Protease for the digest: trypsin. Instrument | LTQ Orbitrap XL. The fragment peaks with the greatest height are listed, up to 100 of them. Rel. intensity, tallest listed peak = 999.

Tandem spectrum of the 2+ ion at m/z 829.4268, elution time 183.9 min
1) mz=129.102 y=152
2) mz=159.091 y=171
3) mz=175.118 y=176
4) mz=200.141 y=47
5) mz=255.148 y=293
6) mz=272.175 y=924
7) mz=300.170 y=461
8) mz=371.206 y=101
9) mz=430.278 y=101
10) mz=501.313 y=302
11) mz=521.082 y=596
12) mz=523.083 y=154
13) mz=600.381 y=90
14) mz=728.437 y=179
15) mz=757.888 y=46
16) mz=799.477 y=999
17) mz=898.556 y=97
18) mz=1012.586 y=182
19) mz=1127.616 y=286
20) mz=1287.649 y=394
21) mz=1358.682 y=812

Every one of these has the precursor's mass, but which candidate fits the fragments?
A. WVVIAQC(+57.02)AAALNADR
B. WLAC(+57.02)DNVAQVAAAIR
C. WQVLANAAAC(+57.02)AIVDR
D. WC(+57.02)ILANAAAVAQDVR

Answer: B, WLAC(+57.02)DNVAQVAAAIR.

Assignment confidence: firm
Fragment ions:
Imm-W	159.091
y_1	175.118
a_2	272.175
b_2	300.170
b_3	371.206
y_4	430.278
y_5	501.313
y_6	600.381
y_7	728.437
y_8	799.477
y_10	1012.586
y_11	1127.616
y_12	1287.649
y_13	1358.682